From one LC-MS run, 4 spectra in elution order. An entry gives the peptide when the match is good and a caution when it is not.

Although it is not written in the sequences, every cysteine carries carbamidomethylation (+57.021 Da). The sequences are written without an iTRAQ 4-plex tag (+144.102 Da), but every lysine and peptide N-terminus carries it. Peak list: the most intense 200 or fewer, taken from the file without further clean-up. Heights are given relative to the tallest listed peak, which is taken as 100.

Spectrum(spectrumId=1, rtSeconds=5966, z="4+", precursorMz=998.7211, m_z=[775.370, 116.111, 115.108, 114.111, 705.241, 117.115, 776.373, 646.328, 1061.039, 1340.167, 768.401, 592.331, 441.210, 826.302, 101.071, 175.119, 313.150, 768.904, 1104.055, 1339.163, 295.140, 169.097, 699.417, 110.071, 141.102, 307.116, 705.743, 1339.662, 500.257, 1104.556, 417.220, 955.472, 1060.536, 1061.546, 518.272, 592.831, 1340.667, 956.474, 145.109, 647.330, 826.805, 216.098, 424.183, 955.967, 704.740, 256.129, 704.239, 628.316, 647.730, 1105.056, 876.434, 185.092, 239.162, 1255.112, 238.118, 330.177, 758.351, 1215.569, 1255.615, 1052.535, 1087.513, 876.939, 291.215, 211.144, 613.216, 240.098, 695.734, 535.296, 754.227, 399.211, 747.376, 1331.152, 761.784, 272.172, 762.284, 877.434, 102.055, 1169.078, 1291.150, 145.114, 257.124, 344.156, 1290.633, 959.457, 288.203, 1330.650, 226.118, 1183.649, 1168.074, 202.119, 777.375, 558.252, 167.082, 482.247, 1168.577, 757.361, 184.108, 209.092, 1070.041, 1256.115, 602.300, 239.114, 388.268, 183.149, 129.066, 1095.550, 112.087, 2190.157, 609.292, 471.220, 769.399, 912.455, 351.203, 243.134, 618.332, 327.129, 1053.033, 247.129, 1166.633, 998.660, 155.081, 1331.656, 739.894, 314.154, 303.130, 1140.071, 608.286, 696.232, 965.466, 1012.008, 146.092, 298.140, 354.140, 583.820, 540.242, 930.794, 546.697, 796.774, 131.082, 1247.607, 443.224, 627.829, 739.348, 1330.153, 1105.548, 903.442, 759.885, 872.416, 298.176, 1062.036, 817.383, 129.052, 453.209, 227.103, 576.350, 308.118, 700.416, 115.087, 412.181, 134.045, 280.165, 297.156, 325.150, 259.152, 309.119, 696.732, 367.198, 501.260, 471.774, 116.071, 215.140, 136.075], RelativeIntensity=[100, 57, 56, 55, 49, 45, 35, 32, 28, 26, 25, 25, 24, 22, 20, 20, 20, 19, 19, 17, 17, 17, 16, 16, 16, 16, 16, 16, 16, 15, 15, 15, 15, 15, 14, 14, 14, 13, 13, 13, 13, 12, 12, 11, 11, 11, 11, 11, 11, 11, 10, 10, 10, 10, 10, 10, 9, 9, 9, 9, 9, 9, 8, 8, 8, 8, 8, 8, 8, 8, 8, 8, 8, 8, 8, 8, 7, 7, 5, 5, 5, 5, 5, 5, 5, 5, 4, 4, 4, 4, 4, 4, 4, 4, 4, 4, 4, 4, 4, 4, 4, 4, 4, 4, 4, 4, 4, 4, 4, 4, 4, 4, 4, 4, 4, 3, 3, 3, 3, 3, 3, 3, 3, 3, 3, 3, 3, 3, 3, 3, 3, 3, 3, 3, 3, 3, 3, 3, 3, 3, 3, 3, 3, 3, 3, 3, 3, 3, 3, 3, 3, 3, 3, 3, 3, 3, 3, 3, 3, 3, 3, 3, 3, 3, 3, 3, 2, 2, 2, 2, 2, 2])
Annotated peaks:
| m/z | ion |
|---|---|
| 775.37 | b6 |
| 116.11 | reporter |
| 115.11 | reporter |
| 114.11 | reporter |
| 117.12 | reporter |
| 776.37 | b6 M+1 |
| 646.33 | b5 |
| 1061.04 | y22-H3PO4++ M+1 |
| 1340.17 | y29-H3PO4++ M+2 |
| 768.40 | y16-H3PO4++ |
| 592.33 | y12++ |
| 441.21 | int(PSQQ) |
| 101.07 | imm(Q) |
| 175.12 | y1 |
| 313.15 | int(PSQ) |
| 768.90 | y16-H3PO4++ M+1 |
| 1104.06 | y23-H3PO4++ |
| 1339.16 | y29-H3PO4++ |
| 295.14 | int(PSQ-H2O) |
| 169.10 | int(PA) |
| 699.42 | y7 |
| 141.10 | int(PA-CO) |
| 1339.66 | y29-H3PO4++ M+1 |
| 500.26 | b4-H2O |
| 1104.56 | y23-H3PO4++ M+1 |
| 417.22 | b3 |
| 955.47 | y20-H3PO4++ |
| 1060.54 | y22-H3PO4++ |
| 1061.55 | y22-H3PO4++ M+2 |
| 518.27 | b4 |
| 592.83 | y12++ M+1 |
| 1340.67 | y29-H3PO4++ M+3 |
| 956.47 | y20-H3PO4++ M+2 |
| 145.11 | tag ion |
| 647.33 | b5 M+1 |
| 216.10 | int(SQ) |
| 955.97 | y20-H3PO4++ M+1 |
| 256.13 | int(PAS) |
| 628.32 | b5-H2O |
| 1105.06 | y23-H3PO4++ M+2 |
| 876.43 | y18-H3PO4++ |
| 185.09 | int(PS) |
| 1255.11 | y27-H3PO4++ |
| 238.12 | int(PAS-H2O) |
| 758.35 | b6-NH3 |
| 1215.57 | b10 |
| 1255.62 | y27-H3PO4++ M+1 |
| 1087.51 | b9 |
| 876.94 | y18-H3PO4++ M+1 |
| 211.14 | int(PL) |
| 535.30 | y11-NH3++ |
| 399.21 | b3-H2O |
| 747.38 | a6 |
| 877.43 | y18-H3PO4++ M+2 |
| 102.06 | imm(E) |
| 1169.08 | y25-H3PO4++ M+2 |
| 257.12 | int(QQ) |
| 344.16 | int(SQQ) |
| 1290.63 | y28-H3PO4++ |
| 959.46 | b8 |
| 288.20 | y2 |
| 226.12 | int(QP) |
| 1183.65 | y12 |
| 1168.07 | y25-H3PO4++ |
| 777.38 | b6 M+2 |
| 167.08 | int(PS-H2O) |
| 1168.58 | y25-H3PO4++ M+1 |
| 757.36 | b6-H2O |
| 209.09 | int(EP-H2O) |
| 1256.12 | y27-H3PO4++ M+2 |
| 183.15 | int(PL-CO) |
| 129.07 | int(GA) |
| 112.09 | imm(R-NH3) |
| 471.22 | int(PASSGA) |
| 769.40 | y16-H3PO4++ M+2 |
| 618.33 | a5 |
| 1166.63 | y12-NH3 |
| 155.08 | int(GP) |
| 739.89 | y15-H3PO4++ |
| 314.15 | int(PSQ) M+1 |
| 303.13 | int(NST) |
| 1012.01 | y21-H3PO4++ |
| 583.82 | y12-NH3++ |
| 1105.55 | y23-H3PO4++ M+3 |
| 872.42 | b7 |
| 298.18 | int(SPL) |
| 817.38 | y16++ |
| 227.10 | int(EP) |
| 700.42 | y7 M+1 |
| 280.17 | int(SPL-H2O) |
| 297.16 | int(QPA) |
| 501.26 | b4-H2O M+1 |
| 471.77 | y9++ |
Best hit: ANSTQEPSQQPASSGASPLSASEGPES(ph)PGSSRPSVAGLR as its M+2 isotope, 0.98
Residues whose order the peaks leave open: A1-S3, P11-E23, G24-S27, P28-S30, S31-R32, P33-G37

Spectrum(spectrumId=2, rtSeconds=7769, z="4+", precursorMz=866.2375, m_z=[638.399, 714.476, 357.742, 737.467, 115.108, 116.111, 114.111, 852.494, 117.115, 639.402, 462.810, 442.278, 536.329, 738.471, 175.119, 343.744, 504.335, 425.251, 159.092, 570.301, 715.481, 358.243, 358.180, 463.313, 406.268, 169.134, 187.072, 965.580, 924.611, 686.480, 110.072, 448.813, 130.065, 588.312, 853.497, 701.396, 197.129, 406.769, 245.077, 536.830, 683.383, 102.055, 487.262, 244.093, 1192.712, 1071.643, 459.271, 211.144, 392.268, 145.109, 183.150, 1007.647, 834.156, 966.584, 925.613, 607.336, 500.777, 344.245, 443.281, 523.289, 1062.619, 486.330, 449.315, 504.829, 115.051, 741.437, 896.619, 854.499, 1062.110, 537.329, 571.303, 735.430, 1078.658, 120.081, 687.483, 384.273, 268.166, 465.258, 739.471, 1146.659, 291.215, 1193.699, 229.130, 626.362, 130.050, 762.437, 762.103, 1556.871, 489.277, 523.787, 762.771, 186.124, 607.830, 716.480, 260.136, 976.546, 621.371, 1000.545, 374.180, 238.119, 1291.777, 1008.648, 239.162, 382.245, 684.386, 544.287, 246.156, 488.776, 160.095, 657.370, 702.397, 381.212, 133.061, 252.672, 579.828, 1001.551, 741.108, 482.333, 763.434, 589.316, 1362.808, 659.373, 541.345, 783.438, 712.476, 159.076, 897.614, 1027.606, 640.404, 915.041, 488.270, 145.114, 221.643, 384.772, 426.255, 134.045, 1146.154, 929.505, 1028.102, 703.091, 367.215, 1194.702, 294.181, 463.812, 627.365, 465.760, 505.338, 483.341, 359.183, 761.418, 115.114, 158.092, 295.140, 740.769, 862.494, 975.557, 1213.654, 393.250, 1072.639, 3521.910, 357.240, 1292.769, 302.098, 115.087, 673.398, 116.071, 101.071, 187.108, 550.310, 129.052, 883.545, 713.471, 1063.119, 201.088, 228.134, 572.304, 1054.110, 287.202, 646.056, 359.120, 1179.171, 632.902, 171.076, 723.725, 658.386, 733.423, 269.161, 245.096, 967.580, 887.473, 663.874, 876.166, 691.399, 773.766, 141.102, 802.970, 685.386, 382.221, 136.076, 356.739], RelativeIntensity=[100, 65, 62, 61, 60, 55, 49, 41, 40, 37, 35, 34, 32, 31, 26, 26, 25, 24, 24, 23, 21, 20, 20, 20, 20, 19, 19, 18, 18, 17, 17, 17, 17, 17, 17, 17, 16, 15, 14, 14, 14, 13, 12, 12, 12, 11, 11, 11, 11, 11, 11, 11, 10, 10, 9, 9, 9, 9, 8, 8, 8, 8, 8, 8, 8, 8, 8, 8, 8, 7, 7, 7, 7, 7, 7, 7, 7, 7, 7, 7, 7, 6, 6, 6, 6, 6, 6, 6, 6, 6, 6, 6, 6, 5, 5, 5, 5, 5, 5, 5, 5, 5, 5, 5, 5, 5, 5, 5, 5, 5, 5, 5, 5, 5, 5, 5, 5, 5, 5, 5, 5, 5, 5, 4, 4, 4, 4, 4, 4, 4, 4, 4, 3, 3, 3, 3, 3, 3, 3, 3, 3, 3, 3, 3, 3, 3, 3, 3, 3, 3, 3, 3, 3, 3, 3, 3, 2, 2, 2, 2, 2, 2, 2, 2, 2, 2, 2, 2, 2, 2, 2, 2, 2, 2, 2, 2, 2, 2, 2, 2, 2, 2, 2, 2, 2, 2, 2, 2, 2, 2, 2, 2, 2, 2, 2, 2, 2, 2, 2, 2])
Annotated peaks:
| m/z | ion |
|---|---|
| 638.40 | y6 |
| 714.48 | b4 |
| 357.74 | b4++ |
| 737.47 | y7 |
| 115.11 | reporter |
| 116.11 | reporter |
| 114.11 | reporter |
| 852.49 | y8 |
| 117.12 | reporter |
| 639.40 | y6 M+1 |
| 462.81 | b6++ |
| 442.28 | y4 |
| 536.33 | b7++ |
| 738.47 | y7 M+1 |
| 175.12 | y1 |
| 504.34 | b2 |
| 425.25 | y4-NH3 |
| 715.48 | b4 M+1 |
| 358.24 | b4++ M+1 |
| 358.18 | int(PIM(ox)) |
| 463.31 | b6++ M+1 |
| 406.27 | b5++ |
| 169.13 | int(VP-CO) |
| 965.58 | y9 |
| 924.61 | b6 |
| 686.48 | a4 |
| 110.07 | imm(H) |
| 853.50 | y8 M+1 |
| 197.13 | int(VP) |
| 406.77 | b5++ M+1 |
| 536.83 | b7++ M+1 |
| 1192.71 | y11 |
| 1071.64 | b7 |
| 211.14 | int(PI) |
| 145.11 | tag ion |
| 183.15 | int(PI-CO) |
| 1007.65 | b7-CH4SO |
| 966.58 | y9 M+1 |
| 925.61 | b6 M+1 |
| 443.28 | y4 M+1 |
| 1062.62 | y19-H3PO4++ M+1 |
| 486.33 | b2-H2O |
| 741.44 | y14-H2O++ |
| 896.62 | a6 |
| 854.50 | y8 M+2 |
| 1062.11 | y19-H3PO4++ |
| 537.33 | b7++ M+2 |
| 1078.66 | y10 |
| 687.48 | a4 M+1 |
| 268.17 | int(PVA) |
| 739.47 | y7 M+2 |
| 1146.66 | y21-H3PO4++ M+1 |
| 229.13 | y2-NH3 |
| 716.48 | b4 M+2 |
| 621.37 | y6-NH3 |
| 1291.78 | y12 |
| 1008.65 | b7-CH4SO M+1 |
| 246.16 | y2 |
| 252.67 | b2++ |
| 763.43 | int(PQKGHA) |
| 1362.81 | y13 |
| 541.35 | y5 |
| 897.61 | a6 M+1 |
| 1027.61 | y18++ |
| 640.40 | y6 M+2 |
| 915.04 | y16++ |
| 221.64 | y4++ |
| 426.26 | y4-NH3 M+1 |
| 1146.15 | y21-H3PO4++ |
| 1028.10 | y18++ M+1 |
| 294.18 | int(PVP) |
| 463.81 | b6++ M+2 |
| 505.34 | b2 M+1 |
| 483.34 | int(KPI) |
| 359.18 | int(PIM(ox)) M+1 |
| 115.11 | reporter |
| 158.09 | y1-NH3 |
| 393.25 | int(VPVP) |
| 1072.64 | b7 M+1 |
| 1292.77 | y12 M+1 |
| 673.40 | y13-NH3++ |
| 101.07 | imm(Q) |
| 1063.12 | y19-H3PO4++ M+2 |
| 228.13 | int(NL) |
| 723.73 | b16+++ |
| 245.10 | int(M(ox)P) |
| 967.58 | y9 M+2 |
Best hit: SKPIPIM(ox)PAS(ph)PQKGHAVNLLDVPVPVAR as its M+2 isotope, 0.99
Residues whose order the peaks leave open: S1-K2, P3-I4, P8-S10, P11-Q12, K13-H15, P25-V26

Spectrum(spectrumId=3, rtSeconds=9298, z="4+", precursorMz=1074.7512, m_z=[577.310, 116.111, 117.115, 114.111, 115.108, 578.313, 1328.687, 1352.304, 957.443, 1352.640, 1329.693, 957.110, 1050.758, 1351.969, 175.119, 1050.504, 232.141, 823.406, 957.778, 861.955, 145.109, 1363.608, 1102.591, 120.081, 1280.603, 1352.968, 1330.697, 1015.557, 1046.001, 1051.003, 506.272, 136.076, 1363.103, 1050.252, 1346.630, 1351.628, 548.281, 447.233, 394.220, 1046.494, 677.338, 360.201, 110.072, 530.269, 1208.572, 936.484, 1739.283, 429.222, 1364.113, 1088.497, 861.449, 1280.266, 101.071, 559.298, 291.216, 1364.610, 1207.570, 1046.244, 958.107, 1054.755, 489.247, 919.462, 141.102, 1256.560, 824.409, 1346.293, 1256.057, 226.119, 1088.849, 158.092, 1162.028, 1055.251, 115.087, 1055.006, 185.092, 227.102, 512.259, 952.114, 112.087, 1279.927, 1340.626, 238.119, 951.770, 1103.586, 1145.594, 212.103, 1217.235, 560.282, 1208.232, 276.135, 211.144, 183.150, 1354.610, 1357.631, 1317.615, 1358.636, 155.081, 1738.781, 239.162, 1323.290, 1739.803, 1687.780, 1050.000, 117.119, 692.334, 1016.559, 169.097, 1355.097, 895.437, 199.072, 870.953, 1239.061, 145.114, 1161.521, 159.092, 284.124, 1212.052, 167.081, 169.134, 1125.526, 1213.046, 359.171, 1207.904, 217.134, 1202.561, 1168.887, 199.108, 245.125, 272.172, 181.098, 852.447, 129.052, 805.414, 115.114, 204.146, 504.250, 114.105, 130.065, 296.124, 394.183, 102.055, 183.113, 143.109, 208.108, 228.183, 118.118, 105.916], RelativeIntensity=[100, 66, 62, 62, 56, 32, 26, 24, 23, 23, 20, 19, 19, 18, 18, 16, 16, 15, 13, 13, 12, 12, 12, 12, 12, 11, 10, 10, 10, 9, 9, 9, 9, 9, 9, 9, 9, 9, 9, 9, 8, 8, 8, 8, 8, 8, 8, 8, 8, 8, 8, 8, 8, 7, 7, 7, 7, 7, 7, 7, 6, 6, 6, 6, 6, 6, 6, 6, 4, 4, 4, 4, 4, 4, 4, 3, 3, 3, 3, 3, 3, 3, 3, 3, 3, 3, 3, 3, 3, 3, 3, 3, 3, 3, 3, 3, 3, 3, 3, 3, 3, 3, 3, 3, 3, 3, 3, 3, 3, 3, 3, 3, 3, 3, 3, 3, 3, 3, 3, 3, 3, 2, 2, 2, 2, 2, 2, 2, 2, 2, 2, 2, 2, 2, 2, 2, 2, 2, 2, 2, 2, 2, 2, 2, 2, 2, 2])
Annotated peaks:
| m/z | ion |
|---|---|
| 577.31 | y5 |
| 116.11 | reporter |
| 117.12 | reporter |
| 114.11 | reporter |
| 115.11 | reporter |
| 578.31 | y5 M+1 |
| 1328.69 | y12 |
| 1329.69 | y12 M+1 |
| 1050.76 | precursor-H3PO4++++ M+3 |
| 175.12 | y1 |
| 1050.50 | precursor-H3PO4++++ M+2 |
| 232.14 | b1 |
| 823.41 | b6 |
| 861.96 | y16-H3PO4++ M+1 |
| 145.11 | tag ion |
| 1102.59 | y10 |
| 120.08 | imm(F) |
| 1330.70 | y12 M+2 |
| 1015.56 | y9 |
| 506.27 | y4 |
| 136.08 | imm(Y) |
| 1050.25 | precursor-H3PO4++++ M+1 |
| 548.28 | b4 |
| 447.23 | b3 |
| 677.34 | b5-H2O |
| 360.20 | b2 |
| 530.27 | b4-H2O |
| 936.48 | b7 |
| 429.22 | b3-H2O |
| 861.45 | y16-H3PO4++ |
| 101.07 | imm(Q) |
| 559.30 | y5-H2O |
| 489.25 | y4-NH3 |
| 919.46 | b7-NH3 |
| 141.10 | int(AP-CO) |
| 824.41 | b6 M+1 |
| 158.09 | y1-NH3 |
| 185.09 | int(SP) |
| 227.10 | int(PE) |
| 112.09 | imm(R-NH3) |
| 1103.59 | y10 M+1 |
| 560.28 | y5-NH3 |
| 276.14 | int(FQ) |
| 211.14 | int(PL) |
| 183.15 | int(PL-CO) |
| 155.08 | int(PG) |
| 1050.00 | precursor-H3PO4++++ |
| 117.12 | reporter |
| 692.33 | y6 |
| 1016.56 | y9 M+1 |
| 169.10 | int(AP) |
| 1239.06 | y22-H2O++ |
| 159.09 | imm(W) |
| 284.12 | int(DAP) |
| 167.08 | int(SP-H2O) |
| 199.11 | int(PE-CO) |
| 245.13 | y2-NH3 |
| 805.41 | y7 |
| 115.11 | reporter |
| 204.15 | a1 |
| 114.11 | reporter |
| 102.06 | imm(E) |
| 118.12 | reporter M+1 |
Best hit: SQSTFQLYSEAEREASWSEDRPGT(ph)PESPLLDAPFSR as its M+1 isotope, 0.70; alternatively SQSTFQLYS(ph)EAEREASWSEDRPGTPESPLLDAPFSR as its M+1 isotope, 0.10
Localization is not certain.

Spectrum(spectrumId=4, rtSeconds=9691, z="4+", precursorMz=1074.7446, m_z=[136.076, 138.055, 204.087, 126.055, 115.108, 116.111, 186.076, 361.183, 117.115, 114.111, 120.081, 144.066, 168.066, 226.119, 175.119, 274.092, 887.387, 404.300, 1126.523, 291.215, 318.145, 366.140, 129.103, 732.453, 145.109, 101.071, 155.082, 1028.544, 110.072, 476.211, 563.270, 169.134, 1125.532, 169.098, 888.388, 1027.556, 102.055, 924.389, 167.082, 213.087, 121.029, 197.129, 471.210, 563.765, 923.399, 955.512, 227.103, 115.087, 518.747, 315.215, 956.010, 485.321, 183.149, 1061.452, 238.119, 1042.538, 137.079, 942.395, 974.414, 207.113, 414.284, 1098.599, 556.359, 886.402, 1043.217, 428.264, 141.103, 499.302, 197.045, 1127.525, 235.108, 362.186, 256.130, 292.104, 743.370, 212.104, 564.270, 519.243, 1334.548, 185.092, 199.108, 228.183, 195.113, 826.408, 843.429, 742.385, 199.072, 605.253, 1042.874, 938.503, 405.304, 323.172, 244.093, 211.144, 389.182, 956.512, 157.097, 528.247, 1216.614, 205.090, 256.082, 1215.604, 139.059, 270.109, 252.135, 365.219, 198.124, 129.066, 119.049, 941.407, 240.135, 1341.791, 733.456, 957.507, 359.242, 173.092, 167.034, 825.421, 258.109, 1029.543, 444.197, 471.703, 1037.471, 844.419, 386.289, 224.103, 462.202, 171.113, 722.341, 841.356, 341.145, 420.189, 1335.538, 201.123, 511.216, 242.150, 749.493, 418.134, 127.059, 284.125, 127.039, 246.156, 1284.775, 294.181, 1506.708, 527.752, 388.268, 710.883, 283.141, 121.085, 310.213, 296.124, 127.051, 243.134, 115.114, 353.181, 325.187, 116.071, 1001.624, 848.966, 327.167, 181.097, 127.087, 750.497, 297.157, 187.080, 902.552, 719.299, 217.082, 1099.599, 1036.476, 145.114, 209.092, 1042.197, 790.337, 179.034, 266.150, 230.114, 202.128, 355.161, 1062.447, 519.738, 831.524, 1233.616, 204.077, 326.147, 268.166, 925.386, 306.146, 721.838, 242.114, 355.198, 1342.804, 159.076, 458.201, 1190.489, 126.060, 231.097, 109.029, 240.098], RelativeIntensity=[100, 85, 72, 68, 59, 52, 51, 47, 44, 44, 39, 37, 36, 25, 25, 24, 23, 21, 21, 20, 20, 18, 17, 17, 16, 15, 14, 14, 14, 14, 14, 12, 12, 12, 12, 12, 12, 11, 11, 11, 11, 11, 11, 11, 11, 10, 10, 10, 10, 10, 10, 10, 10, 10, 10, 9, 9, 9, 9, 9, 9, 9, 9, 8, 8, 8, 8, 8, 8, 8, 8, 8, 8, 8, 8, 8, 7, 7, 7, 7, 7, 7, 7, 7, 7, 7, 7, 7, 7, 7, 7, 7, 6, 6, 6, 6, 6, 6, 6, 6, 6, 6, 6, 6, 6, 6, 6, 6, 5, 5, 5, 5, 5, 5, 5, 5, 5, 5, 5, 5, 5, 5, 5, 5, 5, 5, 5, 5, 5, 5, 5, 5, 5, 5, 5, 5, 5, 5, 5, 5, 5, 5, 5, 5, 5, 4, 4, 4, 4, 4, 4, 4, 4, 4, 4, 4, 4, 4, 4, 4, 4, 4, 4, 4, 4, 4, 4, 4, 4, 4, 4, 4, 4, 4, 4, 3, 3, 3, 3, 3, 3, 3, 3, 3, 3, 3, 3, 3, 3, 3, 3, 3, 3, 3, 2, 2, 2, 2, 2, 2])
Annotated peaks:
| m/z | ion |
|---|---|
| 136.08 | imm(Y) |
| 115.11 | reporter |
| 116.11 | reporter |
| 361.18 | y3 |
| 117.12 | reporter |
| 114.11 | reporter |
| 175.12 | y1 |
| 887.39 | y8 |
| 145.11 | tag ion |
| 101.07 | imm(Q) |
| 476.21 | y4 |
| 1125.53 | b9 |
| 888.39 | y8 M+1 |
| 1027.56 | b9-H3PO4 |
| 102.06 | imm(E) |
| 924.39 | b7-NH3 |
| 923.40 | b7-H2O |
| 1061.45 | y10 |
| 238.12 | int(SPA-H2O) |
| 137.08 | imm(Y) M+1 |
| 974.41 | y9 |
| 428.26 | b3-H3PO4 |
| 499.30 | b4-H3PO4 |
| 362.19 | y3 M+1 |
| 256.13 | int(SPA) |
| 1334.55 | y13 |
| 843.43 | b7-H3PO4 |
| 742.39 | b6-H3PO4 |
| 605.25 | y5 |
| 941.41 | b7 |
| 359.24 | b2 |
| 444.20 | y8++ |
| 1037.47 | b8-NH3 |
| 246.16 | b1 |
| 283.14 | int(PAN) |
| 115.11 | reporter |
| 181.10 | y3++ |
| 719.30 | y6 |
| 1036.48 | b8-H2O |
| 790.34 | y7 |
| 1062.45 | y10 M+1 |
| 925.39 | b7-NH3 M+1 |
| 306.15 | int(AYA) |
| 458.20 | y4-H2O |
| 1190.49 | y11 |
Best hit: TIS(ph)AQDTLAYATALLNEKEQSGSSNGSESSPANEN(deam)GER, 0.90
Residues whose order the peaks leave open: S3-T7, L8-A9, Y10-N25, G26-S27, G36-E37

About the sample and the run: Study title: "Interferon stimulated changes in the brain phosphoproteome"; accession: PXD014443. Species of origin: Mus musculus. The sample: material: primary astrocytes; extract: singly phosphorylated peptides; fraction: 2. The proteins underwent trypsin digestion. The instrument in this experiment was Q Exactive.